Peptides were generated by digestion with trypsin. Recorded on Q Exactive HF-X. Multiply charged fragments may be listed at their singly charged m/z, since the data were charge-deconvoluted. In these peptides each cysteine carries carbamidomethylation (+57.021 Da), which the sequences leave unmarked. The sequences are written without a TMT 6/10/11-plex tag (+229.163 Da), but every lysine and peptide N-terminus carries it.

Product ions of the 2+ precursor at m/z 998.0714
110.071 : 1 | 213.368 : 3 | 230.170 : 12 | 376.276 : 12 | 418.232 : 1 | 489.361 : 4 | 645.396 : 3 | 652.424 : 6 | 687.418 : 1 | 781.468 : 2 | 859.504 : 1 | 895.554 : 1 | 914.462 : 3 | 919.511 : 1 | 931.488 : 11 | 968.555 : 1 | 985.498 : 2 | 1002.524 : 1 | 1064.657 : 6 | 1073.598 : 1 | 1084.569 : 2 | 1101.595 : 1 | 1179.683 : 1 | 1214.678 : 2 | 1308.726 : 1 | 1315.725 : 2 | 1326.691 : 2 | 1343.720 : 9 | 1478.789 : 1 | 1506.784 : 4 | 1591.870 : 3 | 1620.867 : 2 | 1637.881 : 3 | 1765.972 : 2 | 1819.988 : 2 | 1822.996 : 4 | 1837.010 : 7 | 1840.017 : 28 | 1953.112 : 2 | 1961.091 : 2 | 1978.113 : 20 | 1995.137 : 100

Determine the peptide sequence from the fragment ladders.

Since the precursor at m/z 998.0714 has charge 2+, its neutral mass is 1994.128 Da.

y series (read from the C-terminus; start 19.018, water plus a proton):
y1 376.276: +357.258 = K(+229.16)
y2 489.361: +113.085 = L/I
y3 652.424: +163.063 = Y
y4 781.468: +129.044 = E
y? 1064.657: +283.189 = residues not identified by this step
y? 1179.683: +115.026 = D
y? 1308.726: +129.043 = E
Step from the final y ion to the whole peptide (MH+): 686.41 = residues not identified by this step

b ladder, starting at 1.007 for a proton, read from the N-terminus:
b2 418.232: +417.225 = a mass that would fit G + M, or S + T, after taking off the terminal +229.16
b4 687.418: +269.186 = a mass that would fit L/I + R
b6 931.488: +244.070 = a mass that would fit D + E, or M(+15.99) + P
b7 1002.524: +71.036 = A
b8 1101.595: +99.071 = V
b9 1214.678: +113.083 = L/I
b10 1343.720: +129.042 = E
b11 1506.784: +163.064 = Y
Taking water and the last b ion from MH+ leaves 470.34 = a mass that would fit K(+229.16) + L/I

Combined: [417.225 Da][269.186 Da]EDAVLEYLK. These steps give only the mass of each gap. Leu and Ile weigh the same, so both are written L.

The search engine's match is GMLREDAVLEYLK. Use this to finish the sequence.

The gap of 417.225 is [TMT6plex]-GM, calculated 417.225.
The gap of 269.186 is LR, calculated 269.185.
Peptide mass: 1994.128 Da (calculated).

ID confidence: very high, 99%
Peak annotations:
376.276  y1
489.361  y2
652.424  y3
781.468  y4
1064.657  y7
1179.683  y8
1308.726  y9
418.232  b2
687.418  b4
931.488  b6
1002.524  b7
1101.595  b8
1214.678  b9
1343.720  b10
1506.784  b11
914.462  b6-17
985.498  b7-17
1084.569  b8-17
1326.691  b10-17
1073.598  a8
1315.725  a10
1478.789  a11
1995.137  prec
230.170  cleaved tag